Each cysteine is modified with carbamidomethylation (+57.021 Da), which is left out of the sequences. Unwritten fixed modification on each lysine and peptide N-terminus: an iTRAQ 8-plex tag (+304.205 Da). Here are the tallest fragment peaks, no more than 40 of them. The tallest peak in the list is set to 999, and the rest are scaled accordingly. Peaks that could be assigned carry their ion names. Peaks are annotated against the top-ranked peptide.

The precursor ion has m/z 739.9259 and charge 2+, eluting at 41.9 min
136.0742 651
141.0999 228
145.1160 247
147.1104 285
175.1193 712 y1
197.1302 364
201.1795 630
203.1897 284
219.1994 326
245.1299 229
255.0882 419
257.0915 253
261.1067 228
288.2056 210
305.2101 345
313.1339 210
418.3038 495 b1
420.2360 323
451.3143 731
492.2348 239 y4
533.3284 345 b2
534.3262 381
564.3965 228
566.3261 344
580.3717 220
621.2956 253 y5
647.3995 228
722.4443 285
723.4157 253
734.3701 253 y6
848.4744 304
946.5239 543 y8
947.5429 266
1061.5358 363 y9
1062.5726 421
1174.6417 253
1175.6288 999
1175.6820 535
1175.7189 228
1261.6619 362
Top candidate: LDVLLETESR
Probability: 0.99
Alternative assignments: none found
Mods: only the fixed ones; Formula: C57[13C]7H111N16[15N]O22; Error: +5.3 ppm; Matched intensity: 22%; Backbone bonds with an ion: 6 of 9; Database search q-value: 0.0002; From protein: Lysosomal alpha-glucosidase (GAA, A0ABI7Z3L8); Protein positions: 169-178; Organism: Felis catus

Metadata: Species of origin: Felis catus. Recorded for this sample: time: 7 days post-infection. The enzyme used for digestion was trypsin. The mass spectrometer used for acquisition was TripleTOF 5600.